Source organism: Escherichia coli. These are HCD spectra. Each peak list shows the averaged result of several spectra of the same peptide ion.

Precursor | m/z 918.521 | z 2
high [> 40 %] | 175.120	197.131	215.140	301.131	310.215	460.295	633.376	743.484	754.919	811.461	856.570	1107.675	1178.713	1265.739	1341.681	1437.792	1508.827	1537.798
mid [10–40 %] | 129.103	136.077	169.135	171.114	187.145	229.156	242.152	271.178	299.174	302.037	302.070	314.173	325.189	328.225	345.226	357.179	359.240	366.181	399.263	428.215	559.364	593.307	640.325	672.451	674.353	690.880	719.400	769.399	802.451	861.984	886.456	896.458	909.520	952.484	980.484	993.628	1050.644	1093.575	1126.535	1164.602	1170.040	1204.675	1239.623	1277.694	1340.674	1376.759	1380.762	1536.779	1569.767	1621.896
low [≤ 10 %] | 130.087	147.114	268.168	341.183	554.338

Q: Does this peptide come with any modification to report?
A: No, nothing to report.

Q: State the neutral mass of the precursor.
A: From (m/z − 1.00728) × 2 we get 1835.027 Da.

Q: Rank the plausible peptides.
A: ITLAGDSAGGHLALVTALR
Confidence in the match: firm

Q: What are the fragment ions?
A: 175.12 [y1], 359.24 [y3], 460.30 [y4], 559.36 [y5], 672.45 [y6], 743.48 [y7], 856.57 [y8], 993.63 [y9], 1050.64 [y10], 1107.68 [y11], 554.34 [y11^2], 1178.71 [y12], 1265.74 [y13], 633.38 [y13^2], 1380.76 [y14], 690.88 [y14^2], 1437.79 [y15], 719.40 [y15^2], 1508.83 [y16], 754.92 [y16^2], 1621.90 [y17], 811.46 [y17^2], 861.98 [y18^2], 215.14 [b2], 328.23 [b3], 399.26 [b4], 980.48 [b11], 1093.58 [b12], 1164.60 [b13], 1277.69 [b14], 1376.76 [b15], 271.18 [y2-NH3], 802.45 [y17-H2O^2], 197.13 [b2-H2O], 310.22 [b3-H2O], 640.33 [b7-H2O], 187.15 [a2], 952.48 [a11], 909.52 [parent-H2O^2], 242.15 [internal LAG], 357.18 [internal LAGD]

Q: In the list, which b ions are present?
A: b2, b3, b4, b11, b12, b13, b14 and b15.

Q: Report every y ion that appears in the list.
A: y1, y3, y4, y5, y6, y7, y8, y9, y10, y11, y12, y13, y14, y15, y16, y17 and y18.

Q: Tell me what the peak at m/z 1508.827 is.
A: mz=1508.827; ion=y16; description=the last 16 residues (AGDSAGGHLALVTALR), charge 1+